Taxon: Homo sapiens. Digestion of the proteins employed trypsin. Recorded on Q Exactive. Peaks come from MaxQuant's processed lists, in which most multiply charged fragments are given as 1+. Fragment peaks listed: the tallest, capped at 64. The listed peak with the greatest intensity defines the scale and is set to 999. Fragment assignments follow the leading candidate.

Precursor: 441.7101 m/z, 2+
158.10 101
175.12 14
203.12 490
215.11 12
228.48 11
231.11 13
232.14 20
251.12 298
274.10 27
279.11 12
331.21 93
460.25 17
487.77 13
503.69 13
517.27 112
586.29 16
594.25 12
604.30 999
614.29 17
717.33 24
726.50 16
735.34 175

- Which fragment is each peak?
  y1 at 175.12, y2-NH3 at 215.11, y2 at 232.14, a2 at 251.12, internal SGE at 274.10, b2 at 279.11, y3 at 331.21, y4 at 460.25, y5 at 517.27, y6-H2O at 586.29, y6 at 604.30, y7-H2O at 717.33, y7 at 735.34

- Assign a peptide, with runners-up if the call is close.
  FMSGEVGR
Posterior probability: 99%

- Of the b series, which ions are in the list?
  b2.